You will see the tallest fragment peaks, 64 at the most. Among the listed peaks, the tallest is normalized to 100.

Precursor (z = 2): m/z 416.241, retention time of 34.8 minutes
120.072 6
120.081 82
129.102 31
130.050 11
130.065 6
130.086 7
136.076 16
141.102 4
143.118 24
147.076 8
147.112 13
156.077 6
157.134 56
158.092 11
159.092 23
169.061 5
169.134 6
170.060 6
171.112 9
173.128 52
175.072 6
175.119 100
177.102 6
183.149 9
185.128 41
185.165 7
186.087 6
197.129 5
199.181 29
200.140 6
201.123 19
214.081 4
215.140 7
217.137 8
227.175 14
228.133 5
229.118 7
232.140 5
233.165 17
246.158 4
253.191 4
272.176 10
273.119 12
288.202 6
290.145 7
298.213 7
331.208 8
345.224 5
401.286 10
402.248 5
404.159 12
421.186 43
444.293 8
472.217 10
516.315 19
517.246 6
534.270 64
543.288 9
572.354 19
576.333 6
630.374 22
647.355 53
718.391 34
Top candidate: LAILMDR
Probability: 99%
Monoisotopic mass: 830.4684 Da
Share of listed intensity explained: 46%
Bond coverage: 6 of 6
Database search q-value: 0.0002
Protein's organism: Mus musculus
Fragment assignments:
y1: 175.119
y4: 534.270
a2: 157.134
y5: 647.355
y3: 421.186
b2: 185.128
y6: 718.391
internal-IL-CO: 199.181
internal-IL: 227.175
y2-NH3: 273.119
y3-NH3: 404.159
y1-NH3: 158.092
y2: 290.145
b3: 298.213
y4-NH3: 517.246

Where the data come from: The material is from Mus musculus. The sample: material: kidney mitochondrial membranes; genotype: Ndufs4 knockout (-/-); health: Leigh syndrome model; time: age 4-5 weeks. Proteolytic enzyme: trypsin. Run on Q Exactive HF, fragmented with HCD.